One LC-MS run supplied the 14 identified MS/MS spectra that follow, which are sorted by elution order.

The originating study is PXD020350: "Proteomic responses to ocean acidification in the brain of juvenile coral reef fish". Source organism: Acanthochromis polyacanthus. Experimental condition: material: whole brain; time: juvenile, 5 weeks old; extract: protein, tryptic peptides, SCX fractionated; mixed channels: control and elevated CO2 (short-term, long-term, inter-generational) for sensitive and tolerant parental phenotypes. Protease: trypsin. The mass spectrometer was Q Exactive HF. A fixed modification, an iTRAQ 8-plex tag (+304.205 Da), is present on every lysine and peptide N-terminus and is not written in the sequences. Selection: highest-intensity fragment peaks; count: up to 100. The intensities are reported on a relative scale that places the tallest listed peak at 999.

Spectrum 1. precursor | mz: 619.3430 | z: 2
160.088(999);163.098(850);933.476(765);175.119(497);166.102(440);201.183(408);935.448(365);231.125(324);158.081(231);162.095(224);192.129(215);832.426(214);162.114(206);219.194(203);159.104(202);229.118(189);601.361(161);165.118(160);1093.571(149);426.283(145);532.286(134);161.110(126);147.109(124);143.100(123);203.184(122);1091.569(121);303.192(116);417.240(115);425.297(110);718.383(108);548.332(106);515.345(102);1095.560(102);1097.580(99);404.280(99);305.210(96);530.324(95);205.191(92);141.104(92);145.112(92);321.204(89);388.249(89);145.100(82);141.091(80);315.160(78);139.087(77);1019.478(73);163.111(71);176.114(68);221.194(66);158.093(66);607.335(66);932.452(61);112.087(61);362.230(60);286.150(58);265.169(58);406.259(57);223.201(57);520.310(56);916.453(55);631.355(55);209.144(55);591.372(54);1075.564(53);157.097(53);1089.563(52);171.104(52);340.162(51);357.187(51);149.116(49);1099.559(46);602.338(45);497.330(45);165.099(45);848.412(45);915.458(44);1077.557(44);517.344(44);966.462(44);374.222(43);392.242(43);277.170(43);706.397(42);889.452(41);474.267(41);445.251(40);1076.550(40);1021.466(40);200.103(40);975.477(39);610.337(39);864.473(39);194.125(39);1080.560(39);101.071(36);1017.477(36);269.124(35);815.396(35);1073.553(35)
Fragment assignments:
y1 175.119
y3 374.222
y4 445.251
y5 532.286
y6 631.355
y7 718.383
y8 832.426
b1 406.259
b2 520.310
b3 607.335
b4 706.397
b6 864.473
y1-NH3 158.093
y2-NH3 286.150
y3-NH3 357.187
y8-NH3 815.396
prec-H2O²⁺ 610.337
Q immonium 101.071
R-NH3 immonium 112.087
cleaved tag 305.210
Interpretation: TNSVSAAQR
Chance of being right: 0.90

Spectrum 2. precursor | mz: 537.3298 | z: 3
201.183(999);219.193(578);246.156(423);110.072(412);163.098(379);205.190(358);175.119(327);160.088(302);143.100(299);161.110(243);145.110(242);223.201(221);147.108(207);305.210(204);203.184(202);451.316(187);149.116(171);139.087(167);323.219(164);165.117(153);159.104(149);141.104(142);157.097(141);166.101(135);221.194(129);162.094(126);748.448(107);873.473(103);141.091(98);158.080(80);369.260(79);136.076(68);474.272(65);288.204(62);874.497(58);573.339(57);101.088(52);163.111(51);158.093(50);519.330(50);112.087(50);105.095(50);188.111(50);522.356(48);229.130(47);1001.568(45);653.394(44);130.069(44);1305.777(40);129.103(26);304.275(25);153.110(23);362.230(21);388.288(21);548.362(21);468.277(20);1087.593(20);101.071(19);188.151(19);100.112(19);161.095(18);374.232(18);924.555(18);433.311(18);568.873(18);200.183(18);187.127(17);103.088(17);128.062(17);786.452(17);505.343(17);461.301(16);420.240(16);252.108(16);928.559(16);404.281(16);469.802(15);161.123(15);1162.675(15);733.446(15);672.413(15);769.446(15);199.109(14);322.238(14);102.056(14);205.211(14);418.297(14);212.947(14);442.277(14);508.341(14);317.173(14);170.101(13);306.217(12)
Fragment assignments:
y1 175.119
y2 246.156
y4 474.272
y5 573.339
y6 672.413
y7 786.452
y8 873.473
b1²⁺ 369.260
b3²⁺ 469.802
b4²⁺ 519.330
b5²⁺ 568.873
y1-NH3 158.093
y2-NH3 229.130
E immonium 102.056
R-NH3 immonium 112.087
Interpretation: KSNVVVEAR
Chance of being right: 0.90

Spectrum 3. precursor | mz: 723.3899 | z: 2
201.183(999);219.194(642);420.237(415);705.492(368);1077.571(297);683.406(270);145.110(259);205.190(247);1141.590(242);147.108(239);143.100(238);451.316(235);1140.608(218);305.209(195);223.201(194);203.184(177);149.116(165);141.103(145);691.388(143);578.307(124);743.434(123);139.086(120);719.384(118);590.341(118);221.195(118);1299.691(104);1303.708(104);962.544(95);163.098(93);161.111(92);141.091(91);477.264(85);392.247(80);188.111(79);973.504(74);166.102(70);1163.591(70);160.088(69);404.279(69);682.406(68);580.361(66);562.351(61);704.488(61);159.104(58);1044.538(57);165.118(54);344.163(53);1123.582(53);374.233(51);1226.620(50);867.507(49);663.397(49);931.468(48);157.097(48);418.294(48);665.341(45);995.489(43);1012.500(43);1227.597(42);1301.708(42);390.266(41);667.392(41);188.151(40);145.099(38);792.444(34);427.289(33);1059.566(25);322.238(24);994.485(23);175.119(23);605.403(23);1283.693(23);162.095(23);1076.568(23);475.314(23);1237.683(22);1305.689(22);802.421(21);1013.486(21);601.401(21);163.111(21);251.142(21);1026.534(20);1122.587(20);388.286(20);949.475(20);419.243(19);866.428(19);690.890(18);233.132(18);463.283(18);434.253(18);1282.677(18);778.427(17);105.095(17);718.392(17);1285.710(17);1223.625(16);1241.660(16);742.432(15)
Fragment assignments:
y1 451.316
y2 580.361
y6 1026.534
b1 420.237
b2 477.264
b3 590.341
b4 719.384
b5 866.428
y3-CH4SO 663.397
y6-CH4SO 962.544
b5-CH4SO 802.421
b6-CH4SO 931.468
a1 392.247
a3 562.351
a4 691.388
cleaved tag 305.209
Interpretation: DGLEM(ox)EK
Chance of being right: 0.90
Probably co-isolated: SADSLSEK/2 at m/z 722.91, with b2 463.283, b3 578.307, b4 665.341, y3 667.392, b5 778.427, y5 867.507

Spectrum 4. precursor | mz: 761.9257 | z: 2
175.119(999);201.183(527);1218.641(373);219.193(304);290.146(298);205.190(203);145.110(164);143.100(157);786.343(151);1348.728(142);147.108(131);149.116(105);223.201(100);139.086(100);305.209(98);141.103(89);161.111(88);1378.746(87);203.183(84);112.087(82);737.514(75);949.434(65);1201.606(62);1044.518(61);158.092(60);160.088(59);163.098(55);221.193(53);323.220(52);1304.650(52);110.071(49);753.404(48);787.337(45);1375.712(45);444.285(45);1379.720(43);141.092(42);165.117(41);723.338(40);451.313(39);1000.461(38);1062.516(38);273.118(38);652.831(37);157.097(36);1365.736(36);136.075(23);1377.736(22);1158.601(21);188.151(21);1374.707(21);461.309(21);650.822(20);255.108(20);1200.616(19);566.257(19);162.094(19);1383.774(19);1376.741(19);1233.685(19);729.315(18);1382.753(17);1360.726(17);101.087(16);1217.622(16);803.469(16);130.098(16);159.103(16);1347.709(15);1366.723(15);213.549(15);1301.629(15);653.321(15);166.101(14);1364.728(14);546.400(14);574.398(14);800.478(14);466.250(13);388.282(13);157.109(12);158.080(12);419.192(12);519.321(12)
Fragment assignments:
y1 175.119
y2 290.146
y3 419.192
y4 566.257
y5 729.315
y6 786.343
b1 737.514
b6 1348.728
y1-H2O 157.109
y1-NH3 158.092
y2-NH3 273.118
prec-NH3²⁺ 753.404
R-NH3 immonium 112.087
Y immonium 136.075
Interpretation: KGYFEDR
Chance of being right: 0.99

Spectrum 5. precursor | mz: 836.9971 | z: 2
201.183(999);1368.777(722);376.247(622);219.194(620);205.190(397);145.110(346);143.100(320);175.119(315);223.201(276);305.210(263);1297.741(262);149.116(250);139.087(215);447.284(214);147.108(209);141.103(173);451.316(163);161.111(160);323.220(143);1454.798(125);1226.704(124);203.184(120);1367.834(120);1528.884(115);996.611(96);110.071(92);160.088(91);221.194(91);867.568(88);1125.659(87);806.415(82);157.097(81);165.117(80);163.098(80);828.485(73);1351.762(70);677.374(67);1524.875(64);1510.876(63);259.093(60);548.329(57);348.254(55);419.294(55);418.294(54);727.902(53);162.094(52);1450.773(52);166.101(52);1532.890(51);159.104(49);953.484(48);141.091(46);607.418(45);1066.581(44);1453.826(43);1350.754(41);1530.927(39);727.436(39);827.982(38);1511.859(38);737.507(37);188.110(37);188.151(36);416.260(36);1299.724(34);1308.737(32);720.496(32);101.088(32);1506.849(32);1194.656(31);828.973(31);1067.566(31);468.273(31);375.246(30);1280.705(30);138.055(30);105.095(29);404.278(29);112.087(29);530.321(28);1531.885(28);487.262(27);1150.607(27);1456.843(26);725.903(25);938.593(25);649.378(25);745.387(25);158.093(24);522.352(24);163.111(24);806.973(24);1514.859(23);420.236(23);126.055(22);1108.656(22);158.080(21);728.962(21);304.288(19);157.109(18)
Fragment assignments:
y1 175.119
y2 607.418
y3 720.496
y4 867.568
y5 996.611
y6 1125.659
y7 1226.704
y8 1297.741
y8²⁺ 649.378
b1 376.247
b2 447.284
b3 548.329
b4 677.374
b5 806.415
b6 953.484
b7 1066.581
y1-H2O 157.109
y1-NH3 158.093
y8-NH3 1280.705
b3-H2O 530.321
a1 348.254
a2 419.294
prec-H2O²⁺ 827.982
prec-NH3²⁺ 828.485
R-NH3 immonium 112.087
cleaved tag 305.210
Interpretation: AATEEFIKR
Chance of being right: 0.99

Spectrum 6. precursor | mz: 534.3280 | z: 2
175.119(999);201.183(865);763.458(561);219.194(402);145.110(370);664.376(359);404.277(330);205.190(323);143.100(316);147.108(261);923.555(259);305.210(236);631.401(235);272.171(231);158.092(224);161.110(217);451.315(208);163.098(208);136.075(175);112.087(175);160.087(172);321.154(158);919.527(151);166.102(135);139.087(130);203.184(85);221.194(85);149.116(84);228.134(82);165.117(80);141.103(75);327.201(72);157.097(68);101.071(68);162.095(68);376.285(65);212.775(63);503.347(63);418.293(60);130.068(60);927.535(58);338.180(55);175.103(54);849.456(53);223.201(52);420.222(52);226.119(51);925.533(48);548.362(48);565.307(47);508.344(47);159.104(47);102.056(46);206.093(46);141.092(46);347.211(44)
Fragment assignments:
y1 175.119
y2 338.180
y5 565.307
y6 664.376
b1 404.277
b2 503.347
y1-NH3 158.092
y2-NH3 321.154
a1 376.285
int. GGL 228.134
int. VGGL 327.201
R-NH3 immonium 112.087
Y immonium 136.075
cleaved tag 305.210
Interpretation: VVGGLYR
Chance of being right: 0.90

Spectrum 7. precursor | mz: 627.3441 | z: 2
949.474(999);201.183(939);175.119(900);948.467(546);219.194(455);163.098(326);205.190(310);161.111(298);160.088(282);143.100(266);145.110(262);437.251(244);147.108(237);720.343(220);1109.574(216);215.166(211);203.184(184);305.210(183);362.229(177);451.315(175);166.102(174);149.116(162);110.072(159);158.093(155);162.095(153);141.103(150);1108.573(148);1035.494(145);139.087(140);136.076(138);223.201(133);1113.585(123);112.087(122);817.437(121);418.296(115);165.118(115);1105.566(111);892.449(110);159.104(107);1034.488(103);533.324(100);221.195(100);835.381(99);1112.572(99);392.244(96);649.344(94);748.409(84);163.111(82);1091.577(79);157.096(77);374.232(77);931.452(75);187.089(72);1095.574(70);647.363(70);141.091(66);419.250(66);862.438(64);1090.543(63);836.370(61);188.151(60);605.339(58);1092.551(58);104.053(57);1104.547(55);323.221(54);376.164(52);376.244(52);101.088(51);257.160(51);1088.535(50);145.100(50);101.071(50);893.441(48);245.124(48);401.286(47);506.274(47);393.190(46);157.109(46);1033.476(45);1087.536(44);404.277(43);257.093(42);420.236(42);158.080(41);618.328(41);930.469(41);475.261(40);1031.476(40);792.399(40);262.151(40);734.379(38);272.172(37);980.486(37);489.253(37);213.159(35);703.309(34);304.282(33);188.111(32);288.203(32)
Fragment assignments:
y1 175.119
y3 393.190
y4 506.274
y5 605.339
y6 734.379
y7 862.438
b1 392.244
b3 649.344
b4 748.409
y1-H2O 157.109
y1-NH3 158.093
y3-NH3 376.164
y4-NH3 489.253
y4-NH3²⁺ 245.124
prec-H2O²⁺ 618.328
Q immonium 101.071
M immonium 104.053
R-NH3 immonium 112.087
cleaved tag 305.210
Interpretation: SQEVISMR
Chance of being right: 0.90

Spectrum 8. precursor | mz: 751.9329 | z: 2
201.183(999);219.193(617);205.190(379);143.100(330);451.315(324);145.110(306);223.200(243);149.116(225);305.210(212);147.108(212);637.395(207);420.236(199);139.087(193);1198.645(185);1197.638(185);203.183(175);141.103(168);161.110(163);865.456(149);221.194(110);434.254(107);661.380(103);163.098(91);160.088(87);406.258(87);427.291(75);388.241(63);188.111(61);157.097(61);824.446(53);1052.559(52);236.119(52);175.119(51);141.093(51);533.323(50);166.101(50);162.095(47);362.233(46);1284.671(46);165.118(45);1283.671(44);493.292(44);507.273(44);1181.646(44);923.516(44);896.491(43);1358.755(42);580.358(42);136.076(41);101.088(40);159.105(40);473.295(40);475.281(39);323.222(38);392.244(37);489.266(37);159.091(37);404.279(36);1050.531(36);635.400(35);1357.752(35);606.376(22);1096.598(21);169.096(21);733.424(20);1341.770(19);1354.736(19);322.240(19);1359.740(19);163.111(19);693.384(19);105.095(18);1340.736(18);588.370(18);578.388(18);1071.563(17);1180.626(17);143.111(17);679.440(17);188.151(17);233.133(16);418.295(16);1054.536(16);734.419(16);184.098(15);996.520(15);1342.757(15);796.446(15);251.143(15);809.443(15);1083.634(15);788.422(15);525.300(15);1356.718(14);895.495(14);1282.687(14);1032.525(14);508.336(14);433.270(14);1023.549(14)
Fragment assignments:
y1 451.315
y2 580.358
y3 679.440
y6 1083.634
b1 420.236
b2 533.323
b3 661.380
b4 824.446
b5 923.516
b6 1052.559
a1 392.244
a4 796.446
Y immonium 136.076
cleaved tag 305.210
Interpretation: DLQYVEK
Chance of being right: 0.90

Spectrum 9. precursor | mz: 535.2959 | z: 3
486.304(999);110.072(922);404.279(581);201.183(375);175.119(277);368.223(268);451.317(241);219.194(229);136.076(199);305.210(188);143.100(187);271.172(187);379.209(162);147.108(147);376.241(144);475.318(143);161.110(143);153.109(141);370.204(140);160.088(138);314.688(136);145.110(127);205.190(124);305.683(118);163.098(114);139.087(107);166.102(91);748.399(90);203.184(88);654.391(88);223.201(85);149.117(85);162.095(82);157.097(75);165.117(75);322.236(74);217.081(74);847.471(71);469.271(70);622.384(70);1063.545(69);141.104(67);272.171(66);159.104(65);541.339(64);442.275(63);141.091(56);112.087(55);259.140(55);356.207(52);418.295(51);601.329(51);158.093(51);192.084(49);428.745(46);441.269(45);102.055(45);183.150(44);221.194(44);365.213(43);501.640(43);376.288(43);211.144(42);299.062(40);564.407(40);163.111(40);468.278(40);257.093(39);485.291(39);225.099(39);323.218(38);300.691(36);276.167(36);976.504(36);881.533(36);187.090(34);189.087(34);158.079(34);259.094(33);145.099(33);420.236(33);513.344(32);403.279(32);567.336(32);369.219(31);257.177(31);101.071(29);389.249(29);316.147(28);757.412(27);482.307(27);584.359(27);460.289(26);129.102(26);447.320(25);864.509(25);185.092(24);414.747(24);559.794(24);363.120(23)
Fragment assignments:
y1 175.119
y2 276.167
y3 389.249
y4 486.304
y5 601.329
y6 748.399
y7 847.471
y8 976.504
y9 1063.545
b1 404.279
b2 541.339
b2²⁺ 271.172
b3²⁺ 314.688
b4 757.412
b4²⁺ 379.209
b5²⁺ 428.745
b7²⁺ 559.794
y1-NH3 158.093
y2-NH3 259.140
y4-NH3 469.271
b3-H2O²⁺ 305.683
b4-H2O²⁺ 370.204
a1 376.288
a2 513.344
int. PL-CO 183.150
int. SE-CO 189.087
int. PL 211.144
int. SE 217.081
int. HS 225.099
int. SEV 316.147
E immonium 102.055
H immonium 110.072
R-NH3 immonium 112.087
cleaved tag 305.210
Interpretation: VHSEVFDPLTR
Chance of being right: 0.99

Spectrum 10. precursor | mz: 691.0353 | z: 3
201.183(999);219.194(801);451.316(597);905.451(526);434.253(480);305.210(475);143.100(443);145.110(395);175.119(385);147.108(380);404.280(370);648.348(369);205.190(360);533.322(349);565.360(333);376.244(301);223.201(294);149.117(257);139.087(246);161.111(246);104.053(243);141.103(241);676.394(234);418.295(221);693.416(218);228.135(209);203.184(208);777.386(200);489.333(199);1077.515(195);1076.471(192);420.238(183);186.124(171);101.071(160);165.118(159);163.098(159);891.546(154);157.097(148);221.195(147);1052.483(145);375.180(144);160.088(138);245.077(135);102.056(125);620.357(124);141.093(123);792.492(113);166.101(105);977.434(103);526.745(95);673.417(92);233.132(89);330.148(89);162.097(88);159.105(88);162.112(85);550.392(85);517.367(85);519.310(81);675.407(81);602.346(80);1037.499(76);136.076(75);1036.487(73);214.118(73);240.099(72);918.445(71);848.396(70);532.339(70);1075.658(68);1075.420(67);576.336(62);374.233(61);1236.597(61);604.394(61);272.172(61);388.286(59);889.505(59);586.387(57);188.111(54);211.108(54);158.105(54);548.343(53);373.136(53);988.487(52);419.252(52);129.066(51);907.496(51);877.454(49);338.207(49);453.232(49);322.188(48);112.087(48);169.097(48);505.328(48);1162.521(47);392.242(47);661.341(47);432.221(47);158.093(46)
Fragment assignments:
y1 451.316
y2 565.360
y3 693.416
y4 792.492
b1 434.253
b2 533.322
b3 648.348
b4 777.386
b5 905.451
b6 1052.483
y3-H2O 675.407
y3-NH3 676.394
y5-NH3 889.505
b6-CH4SO 988.487
a2 505.328
a3 620.357
a5 877.454
int. DEQ 373.136
Q immonium 101.071
E immonium 102.056
M immonium 104.053
cleaved tag 305.210
Interpretation: EVDEQM(ox)LNVQNK
Chance of being right: 0.99

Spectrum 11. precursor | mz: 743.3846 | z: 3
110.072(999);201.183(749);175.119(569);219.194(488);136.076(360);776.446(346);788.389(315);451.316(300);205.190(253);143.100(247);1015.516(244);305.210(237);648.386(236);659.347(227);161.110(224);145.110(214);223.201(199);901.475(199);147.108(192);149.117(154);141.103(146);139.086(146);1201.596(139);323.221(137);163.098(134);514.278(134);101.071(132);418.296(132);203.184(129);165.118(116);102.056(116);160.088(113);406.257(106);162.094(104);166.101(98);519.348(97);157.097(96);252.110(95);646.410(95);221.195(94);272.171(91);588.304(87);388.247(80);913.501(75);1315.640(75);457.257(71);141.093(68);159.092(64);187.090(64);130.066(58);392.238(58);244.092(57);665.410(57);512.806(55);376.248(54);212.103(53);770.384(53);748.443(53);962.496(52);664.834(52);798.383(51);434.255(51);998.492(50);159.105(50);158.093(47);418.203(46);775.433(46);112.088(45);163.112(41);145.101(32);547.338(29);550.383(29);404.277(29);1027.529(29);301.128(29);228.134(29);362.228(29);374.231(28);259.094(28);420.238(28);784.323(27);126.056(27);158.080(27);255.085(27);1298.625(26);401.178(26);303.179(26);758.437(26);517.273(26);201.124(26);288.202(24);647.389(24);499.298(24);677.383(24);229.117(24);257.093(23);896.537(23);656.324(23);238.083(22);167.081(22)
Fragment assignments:
y1 175.119
y3 418.203
y4 517.273
y5 588.304
y6 659.347
y7 788.389
y8 901.475
y9 1015.516
y10 1201.596
y11 1315.640
b1 406.257
b2 519.348
b3 648.386
b4 776.446
b5 913.501
b5²⁺ 457.257
b6²⁺ 514.278
y1-NH3 158.093
y3-NH3 401.178
y7-H2O 770.384
y9-NH3 998.492
y11-NH3 1298.625
b4-H2O 758.437
Q immonium 101.071
E immonium 102.056
H immonium 110.072
R-NH3 immonium 112.088
W immonium 159.092
cleaved tag 305.210
Interpretation: TLEQHNWNIEAAVQDR
Chance of being right: 0.99

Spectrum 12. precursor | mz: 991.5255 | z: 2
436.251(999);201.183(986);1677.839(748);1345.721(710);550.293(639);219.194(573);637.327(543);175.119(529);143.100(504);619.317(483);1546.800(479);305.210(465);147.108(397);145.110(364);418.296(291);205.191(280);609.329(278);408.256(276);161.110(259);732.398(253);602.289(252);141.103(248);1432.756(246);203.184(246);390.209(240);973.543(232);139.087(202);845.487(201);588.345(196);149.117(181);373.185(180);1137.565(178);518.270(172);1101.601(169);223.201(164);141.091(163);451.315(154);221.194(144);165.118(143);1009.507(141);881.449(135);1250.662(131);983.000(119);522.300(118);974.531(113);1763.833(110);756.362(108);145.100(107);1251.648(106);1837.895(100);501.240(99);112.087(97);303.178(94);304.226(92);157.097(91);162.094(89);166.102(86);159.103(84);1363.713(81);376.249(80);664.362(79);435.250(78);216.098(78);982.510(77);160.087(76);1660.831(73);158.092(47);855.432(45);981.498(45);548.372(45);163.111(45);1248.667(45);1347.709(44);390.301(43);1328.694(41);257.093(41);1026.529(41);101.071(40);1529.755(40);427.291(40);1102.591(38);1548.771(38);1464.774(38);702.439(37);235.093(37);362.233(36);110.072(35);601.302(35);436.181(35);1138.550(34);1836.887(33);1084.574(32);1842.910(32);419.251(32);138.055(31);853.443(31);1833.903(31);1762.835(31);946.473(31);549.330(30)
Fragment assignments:
y1 175.119
y2 303.178
y3 390.209
y4 518.270
y5 619.317
y6 732.398
y7 845.487
y8 973.543
y9 1101.601
y10 1248.667
y11 1345.721
y12 1432.756
y13 1546.800
b1 436.251
b2 550.293
b3 637.327
b5 881.449
b6 1009.507
b7 1137.565
b8 1250.662
b10 1464.774
y1-NH3 158.092
y3-NH3 373.185
y4-NH3 501.240
y5-H2O 601.302
y5-NH3 602.289
y9-NH3 1084.574
y11-NH3 1328.694
y11-H2O²⁺ 664.362
y13-NH3 1529.755
a1 408.256
a2 522.300
a3 609.329
prec-H2O²⁺ 982.510
int. QS 216.098
Q immonium 101.071
R-NH3 immonium 112.087
cleaved tag 305.210
Interpretation: MNSPFQQLLTQSQR
Chance of being right: 0.99

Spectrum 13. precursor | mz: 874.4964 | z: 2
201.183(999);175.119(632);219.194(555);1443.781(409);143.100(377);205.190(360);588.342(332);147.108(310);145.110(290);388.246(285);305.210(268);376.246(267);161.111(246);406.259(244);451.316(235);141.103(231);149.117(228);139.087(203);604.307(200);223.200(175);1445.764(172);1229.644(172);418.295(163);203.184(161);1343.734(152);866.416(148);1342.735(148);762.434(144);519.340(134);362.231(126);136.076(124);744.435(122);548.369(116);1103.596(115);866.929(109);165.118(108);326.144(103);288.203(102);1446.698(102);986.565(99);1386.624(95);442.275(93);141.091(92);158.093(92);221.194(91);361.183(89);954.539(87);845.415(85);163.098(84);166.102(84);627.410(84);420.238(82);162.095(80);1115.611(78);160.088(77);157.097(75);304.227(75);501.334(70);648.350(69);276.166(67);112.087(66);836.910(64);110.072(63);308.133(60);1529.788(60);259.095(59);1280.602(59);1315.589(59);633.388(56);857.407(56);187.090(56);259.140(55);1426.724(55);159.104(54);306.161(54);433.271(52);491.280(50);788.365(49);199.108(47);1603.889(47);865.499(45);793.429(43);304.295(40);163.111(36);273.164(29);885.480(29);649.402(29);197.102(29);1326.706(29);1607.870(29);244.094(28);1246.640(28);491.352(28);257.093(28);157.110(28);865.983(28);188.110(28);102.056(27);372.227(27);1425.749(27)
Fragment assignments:
y1 175.119
y2 276.166
y6 744.435
y8 986.565
y9 1115.611
y10 1229.644
y11 1342.735
b1 406.259
b2 519.340
b3 633.388
b4 762.434
b8 1246.640
y1-H2O 157.110
y1-NH3 158.093
y2-NH3 259.140
y3-NH3 372.227
b2-H2O 501.334
a2 491.352
prec-H2O²⁺ 865.499
prec-NH3²⁺ 865.983
E immonium 102.056
R-NH3 immonium 112.087
cleaved tag 305.210
y11 iso1 1343.734
Interpretation: TINEIENQILTR
Chance of being right: 0.99

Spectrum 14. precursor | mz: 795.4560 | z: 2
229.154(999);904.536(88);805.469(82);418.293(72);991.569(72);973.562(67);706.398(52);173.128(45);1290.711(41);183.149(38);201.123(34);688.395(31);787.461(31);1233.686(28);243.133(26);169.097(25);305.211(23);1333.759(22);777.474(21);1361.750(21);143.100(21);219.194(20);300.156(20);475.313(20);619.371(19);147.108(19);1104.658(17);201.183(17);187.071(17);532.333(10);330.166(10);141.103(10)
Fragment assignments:
y2 229.154
b1 418.293
b2 475.313
b3 532.333
b4 619.371
b5 706.398
b6 805.469
b7 904.536
b8 991.569
b9 1104.658
b10 1233.686
b11 1290.711
b12 1361.750
b5-H2O 688.395
b6-H2O 787.461
b8-H2O 973.562
a6 777.474
a12 1333.759
int. AP-CO 141.103
int. AP 169.097
int. SL-CO 173.128
int. EG 187.071
int. SL 201.123
int. LE 243.133
int. LEG 300.156
int. SLE 330.166
cleaved tag 305.211
Interpretation: LGGSSVVSLEGAPI
Chance of being right: 0.99